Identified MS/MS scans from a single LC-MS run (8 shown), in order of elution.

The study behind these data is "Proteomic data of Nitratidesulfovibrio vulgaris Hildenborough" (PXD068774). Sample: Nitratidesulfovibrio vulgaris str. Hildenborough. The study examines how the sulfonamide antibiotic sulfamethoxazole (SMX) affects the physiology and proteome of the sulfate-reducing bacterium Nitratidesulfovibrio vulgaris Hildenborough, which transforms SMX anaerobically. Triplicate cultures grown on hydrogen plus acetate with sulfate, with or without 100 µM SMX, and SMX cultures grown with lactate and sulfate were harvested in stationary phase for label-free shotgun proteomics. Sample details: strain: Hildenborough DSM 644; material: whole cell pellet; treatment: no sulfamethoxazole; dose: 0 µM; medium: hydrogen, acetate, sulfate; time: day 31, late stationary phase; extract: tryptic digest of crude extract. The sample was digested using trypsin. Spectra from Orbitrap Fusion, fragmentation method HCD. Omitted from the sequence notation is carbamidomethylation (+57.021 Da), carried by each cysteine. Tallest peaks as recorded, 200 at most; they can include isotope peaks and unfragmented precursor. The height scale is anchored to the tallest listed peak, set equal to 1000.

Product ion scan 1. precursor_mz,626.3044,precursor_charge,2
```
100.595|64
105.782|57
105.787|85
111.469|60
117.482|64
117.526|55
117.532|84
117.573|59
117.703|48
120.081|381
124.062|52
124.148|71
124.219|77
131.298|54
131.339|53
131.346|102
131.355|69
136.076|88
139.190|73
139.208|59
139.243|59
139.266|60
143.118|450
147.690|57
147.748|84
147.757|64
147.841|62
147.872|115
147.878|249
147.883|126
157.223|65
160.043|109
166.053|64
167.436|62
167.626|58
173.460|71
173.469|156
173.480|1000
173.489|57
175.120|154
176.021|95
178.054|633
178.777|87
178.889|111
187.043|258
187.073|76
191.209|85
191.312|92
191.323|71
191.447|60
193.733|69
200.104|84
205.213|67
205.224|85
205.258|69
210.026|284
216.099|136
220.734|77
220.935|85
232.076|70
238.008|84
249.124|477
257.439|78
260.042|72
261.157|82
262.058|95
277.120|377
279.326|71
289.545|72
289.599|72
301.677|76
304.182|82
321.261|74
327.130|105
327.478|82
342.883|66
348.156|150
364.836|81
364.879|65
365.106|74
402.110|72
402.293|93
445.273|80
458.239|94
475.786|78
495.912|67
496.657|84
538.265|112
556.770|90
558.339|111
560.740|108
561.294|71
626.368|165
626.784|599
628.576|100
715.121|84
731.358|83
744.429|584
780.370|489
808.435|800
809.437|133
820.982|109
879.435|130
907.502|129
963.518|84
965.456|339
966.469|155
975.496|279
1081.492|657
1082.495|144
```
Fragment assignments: 261.157 = y2 | 744.429 = y7 | 975.496 = y9 | 277.120 = b2 | 348.156 = b3 | 249.124 = a2 | 120.081 = Imm-F
Peptide matches:
1. FEACPTTLANK	high
Further peaks fit a co-eluting peptide: SAGAYACLPEGR [z=2] - 175.120 = y1 | 216.099 = b3 | 458.239 = y4 | 731.358 = y6 | 965.456 = y8

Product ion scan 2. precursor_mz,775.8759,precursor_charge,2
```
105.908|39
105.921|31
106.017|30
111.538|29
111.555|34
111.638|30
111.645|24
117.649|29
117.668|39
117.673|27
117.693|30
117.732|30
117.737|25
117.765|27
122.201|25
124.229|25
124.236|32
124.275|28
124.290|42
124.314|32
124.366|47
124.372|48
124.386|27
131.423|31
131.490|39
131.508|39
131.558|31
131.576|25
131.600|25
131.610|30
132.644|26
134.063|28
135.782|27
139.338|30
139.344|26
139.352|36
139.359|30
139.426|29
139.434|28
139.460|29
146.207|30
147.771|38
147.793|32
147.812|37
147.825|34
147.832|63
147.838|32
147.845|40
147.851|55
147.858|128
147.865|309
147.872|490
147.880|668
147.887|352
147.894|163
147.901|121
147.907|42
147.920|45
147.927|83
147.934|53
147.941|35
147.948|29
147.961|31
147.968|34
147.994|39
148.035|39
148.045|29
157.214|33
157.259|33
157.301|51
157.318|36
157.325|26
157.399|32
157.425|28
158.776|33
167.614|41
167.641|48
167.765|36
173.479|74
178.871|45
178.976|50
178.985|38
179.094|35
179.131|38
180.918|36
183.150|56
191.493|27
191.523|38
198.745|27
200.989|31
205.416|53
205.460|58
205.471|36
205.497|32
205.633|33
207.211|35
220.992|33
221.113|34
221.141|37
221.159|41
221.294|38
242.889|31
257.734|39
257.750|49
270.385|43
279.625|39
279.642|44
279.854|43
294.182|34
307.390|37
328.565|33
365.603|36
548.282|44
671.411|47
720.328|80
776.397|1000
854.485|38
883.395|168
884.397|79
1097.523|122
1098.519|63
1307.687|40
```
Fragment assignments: 548.282 = y5 | 720.328 = y7 | 883.395 = y8 | 1097.523 = y10 | 884.397 = y8 iso1 | 1098.519 = y10 iso1
Peptide matches:
1. NEPITIYGDGSQTR	fairly high

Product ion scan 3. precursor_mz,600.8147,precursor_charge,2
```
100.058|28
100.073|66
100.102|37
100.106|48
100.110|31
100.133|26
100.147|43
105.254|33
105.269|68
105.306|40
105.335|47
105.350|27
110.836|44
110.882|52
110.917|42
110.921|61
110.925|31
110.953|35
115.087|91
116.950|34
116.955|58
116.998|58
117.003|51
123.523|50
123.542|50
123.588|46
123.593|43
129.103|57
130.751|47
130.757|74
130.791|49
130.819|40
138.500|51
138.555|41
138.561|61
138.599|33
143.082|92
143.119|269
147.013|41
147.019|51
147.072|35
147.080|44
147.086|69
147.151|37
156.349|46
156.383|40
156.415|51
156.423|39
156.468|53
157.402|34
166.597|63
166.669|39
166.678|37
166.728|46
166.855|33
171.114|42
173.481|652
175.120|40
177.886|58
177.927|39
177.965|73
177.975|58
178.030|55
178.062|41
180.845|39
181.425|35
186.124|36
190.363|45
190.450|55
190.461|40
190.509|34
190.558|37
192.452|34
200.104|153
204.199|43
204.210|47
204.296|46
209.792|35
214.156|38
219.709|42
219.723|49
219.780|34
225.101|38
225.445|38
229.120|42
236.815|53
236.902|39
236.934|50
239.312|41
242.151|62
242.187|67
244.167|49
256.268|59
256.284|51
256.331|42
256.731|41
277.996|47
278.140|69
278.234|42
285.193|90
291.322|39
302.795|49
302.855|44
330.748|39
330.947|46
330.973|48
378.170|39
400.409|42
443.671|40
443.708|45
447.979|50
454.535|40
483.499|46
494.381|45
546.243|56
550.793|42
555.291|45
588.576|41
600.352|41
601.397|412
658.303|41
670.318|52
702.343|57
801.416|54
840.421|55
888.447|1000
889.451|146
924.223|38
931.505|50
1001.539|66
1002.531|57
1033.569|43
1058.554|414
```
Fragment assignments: 546.243 = y5 | 702.343 = y6 | 801.416 = y7 | 888.447 = y8 | 1001.539 = y9 | 1058.554 = y10 | 143.082 = b2 | 200.104 = b3 | 115.087 = a2 | 242.151 = internal-AGI | 889.451 = y8 iso1
Peptide matches:
1. AAGISVRPDDSL	high

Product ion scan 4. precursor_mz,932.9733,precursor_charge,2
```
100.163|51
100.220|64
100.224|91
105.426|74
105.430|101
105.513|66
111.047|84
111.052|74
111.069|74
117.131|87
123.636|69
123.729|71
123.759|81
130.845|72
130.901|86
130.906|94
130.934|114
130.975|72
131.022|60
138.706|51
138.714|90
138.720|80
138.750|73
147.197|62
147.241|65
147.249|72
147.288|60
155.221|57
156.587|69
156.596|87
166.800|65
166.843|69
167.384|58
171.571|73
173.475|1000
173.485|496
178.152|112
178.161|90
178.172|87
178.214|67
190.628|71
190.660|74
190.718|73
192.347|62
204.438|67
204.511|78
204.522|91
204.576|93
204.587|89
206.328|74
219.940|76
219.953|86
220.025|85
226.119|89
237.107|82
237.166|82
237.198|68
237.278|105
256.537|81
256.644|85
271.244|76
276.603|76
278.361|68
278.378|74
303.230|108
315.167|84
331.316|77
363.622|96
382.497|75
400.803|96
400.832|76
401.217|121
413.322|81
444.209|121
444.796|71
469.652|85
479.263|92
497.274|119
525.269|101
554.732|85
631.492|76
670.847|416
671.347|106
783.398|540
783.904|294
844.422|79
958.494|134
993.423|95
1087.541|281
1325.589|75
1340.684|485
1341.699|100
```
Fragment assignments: 401.217 = y3 | 844.422 = y8 | 1087.541 = y11 | 1340.684 = y14 | 670.847 = y14(2+) | 783.398 = y17(2+) | 525.269 = b6 | 497.274 = a6 | 226.119 = internal-PGA | 315.167 = internal-VSGA | 479.263 = internal-PGAPGV | 671.347 = y14(2+) iso1 | 783.904 = y17(2+) iso1
Peptide matches:
1. EGLPGAPGVSGVSGAVEPRE	fairly high

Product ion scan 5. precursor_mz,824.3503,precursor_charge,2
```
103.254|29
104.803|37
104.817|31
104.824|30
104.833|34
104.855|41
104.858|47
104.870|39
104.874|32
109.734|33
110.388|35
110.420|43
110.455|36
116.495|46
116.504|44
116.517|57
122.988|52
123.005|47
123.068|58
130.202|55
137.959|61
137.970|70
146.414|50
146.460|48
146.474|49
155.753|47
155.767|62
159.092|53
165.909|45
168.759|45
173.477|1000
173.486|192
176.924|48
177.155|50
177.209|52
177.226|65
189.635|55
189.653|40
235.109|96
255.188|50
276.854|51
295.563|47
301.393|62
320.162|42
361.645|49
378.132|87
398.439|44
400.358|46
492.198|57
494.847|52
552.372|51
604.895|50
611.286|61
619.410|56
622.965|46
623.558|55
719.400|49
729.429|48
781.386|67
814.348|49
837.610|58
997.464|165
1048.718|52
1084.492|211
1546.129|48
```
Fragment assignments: 611.286 = y5 | 781.386 = y7 | 997.464 = y9 | 1084.492 = y10 | 378.132 = b3 | 235.109 = a2 | 159.092 = Imm-W
Peptide matches:
1. DFDWSESGIEGSYR	fairly high

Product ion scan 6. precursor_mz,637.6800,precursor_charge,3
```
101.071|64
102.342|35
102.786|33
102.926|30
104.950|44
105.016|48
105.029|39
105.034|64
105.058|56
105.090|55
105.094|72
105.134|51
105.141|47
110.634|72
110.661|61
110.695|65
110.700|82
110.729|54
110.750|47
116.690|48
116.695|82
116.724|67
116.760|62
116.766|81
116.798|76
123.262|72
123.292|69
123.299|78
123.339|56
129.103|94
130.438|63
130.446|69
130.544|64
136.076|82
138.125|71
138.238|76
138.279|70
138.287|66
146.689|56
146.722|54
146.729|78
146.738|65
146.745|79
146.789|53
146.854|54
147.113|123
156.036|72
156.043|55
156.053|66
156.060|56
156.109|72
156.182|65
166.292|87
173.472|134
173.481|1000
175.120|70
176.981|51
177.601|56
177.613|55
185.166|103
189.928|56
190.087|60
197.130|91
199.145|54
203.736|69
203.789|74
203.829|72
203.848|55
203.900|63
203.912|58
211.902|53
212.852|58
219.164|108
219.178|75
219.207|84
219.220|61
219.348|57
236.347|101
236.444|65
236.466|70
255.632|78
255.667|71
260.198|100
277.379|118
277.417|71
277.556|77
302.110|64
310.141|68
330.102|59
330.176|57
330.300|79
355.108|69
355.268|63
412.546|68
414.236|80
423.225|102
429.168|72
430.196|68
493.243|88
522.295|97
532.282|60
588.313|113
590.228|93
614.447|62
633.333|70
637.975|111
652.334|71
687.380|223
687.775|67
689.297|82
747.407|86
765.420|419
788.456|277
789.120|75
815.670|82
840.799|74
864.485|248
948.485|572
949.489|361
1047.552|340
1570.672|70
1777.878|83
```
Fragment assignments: 147.113 = y1 | 260.198 = y2 | 788.456 = y7 | 948.485 = y8 | 1047.552 = y9 | 652.334 = b6 | 765.420 = b7 | 864.485 = b8 | 129.103 = y1-H2O | 197.130 = b2-H2O | 423.225 = b4-NH3 | 747.407 = b7-H2O | 310.141 = internal-PPD | 414.236 = internal-SQVV | 430.196 = internal-DSQV | 522.295 = internal-PPDLV | 101.071 = Imm-Q | 949.489 = y8 iso1
Peptide matches:
1. LTQPPDLVVCDSQVVLK	fairly high

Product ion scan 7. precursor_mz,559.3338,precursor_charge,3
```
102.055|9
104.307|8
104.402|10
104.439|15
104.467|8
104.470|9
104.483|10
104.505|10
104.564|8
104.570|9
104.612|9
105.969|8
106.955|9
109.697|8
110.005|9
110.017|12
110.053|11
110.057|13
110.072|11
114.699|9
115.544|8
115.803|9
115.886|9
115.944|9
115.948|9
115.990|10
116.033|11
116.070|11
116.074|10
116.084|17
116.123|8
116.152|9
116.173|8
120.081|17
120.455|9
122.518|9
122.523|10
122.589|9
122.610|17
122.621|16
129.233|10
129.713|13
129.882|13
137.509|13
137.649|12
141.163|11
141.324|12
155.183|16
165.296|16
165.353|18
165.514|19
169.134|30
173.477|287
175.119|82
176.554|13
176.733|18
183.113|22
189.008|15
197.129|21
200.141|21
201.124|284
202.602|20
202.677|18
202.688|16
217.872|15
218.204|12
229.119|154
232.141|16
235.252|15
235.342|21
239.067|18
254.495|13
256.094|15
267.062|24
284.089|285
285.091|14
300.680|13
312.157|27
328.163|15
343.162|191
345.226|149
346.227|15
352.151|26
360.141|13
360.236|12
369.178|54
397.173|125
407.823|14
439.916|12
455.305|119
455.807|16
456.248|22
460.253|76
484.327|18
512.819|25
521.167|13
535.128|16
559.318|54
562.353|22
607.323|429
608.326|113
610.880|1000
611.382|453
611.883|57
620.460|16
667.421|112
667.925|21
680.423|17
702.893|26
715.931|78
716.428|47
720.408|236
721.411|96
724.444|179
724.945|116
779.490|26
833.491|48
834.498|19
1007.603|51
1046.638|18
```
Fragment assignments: 175.119 = y1 | 484.327 = y4 | 455.305 = y8(2+) | 512.819 = y9(2+) | 562.353 = y10(2+) | 610.880 = y11(2+) | 667.421 = y12(2+) | 724.444 = y13(2+) | 229.119 = b2 | 343.162 = b3 | 456.248 = b4 | 680.423 = y6-NH3 | 779.490 = y7-NH3 | 1007.603 = y9-NH3 | 715.931 = y13-NH3(2+) | 201.124 = a2 | 169.134 = internal-PV-CO | 197.129 = internal-PV | 312.157 = internal-PVD | 455.807 = y8(2+) iso1 | 611.382 = y11(2+) iso1 | 611.883 = y11(2+) iso2 | 667.925 = y12(2+) iso1 | 716.428 = y13-NH3(2+) iso1 | 724.945 = y13(2+) iso1
Peptide matches:
1. DLNIPVDIVGRPIVR	high

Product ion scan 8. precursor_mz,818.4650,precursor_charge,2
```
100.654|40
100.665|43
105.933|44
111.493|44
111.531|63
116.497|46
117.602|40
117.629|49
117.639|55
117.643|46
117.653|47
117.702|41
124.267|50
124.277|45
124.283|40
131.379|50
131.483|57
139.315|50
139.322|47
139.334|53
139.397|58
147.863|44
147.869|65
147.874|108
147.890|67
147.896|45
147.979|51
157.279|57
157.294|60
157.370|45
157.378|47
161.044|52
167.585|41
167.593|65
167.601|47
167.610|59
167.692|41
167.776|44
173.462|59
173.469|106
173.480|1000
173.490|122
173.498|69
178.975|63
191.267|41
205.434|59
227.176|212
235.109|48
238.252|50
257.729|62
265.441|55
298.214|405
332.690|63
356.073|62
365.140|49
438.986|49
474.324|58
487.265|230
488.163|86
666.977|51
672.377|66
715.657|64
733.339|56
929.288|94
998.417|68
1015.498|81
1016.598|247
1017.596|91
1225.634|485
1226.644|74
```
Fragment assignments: 487.265 = y5 | 1015.498 = y9 | 1225.634 = y11 | 227.176 = b2 | 298.214 = b3 | 1226.644 = y11 iso1
Peptide matches:
1. LLALPLWNLDGPSAR	fairly high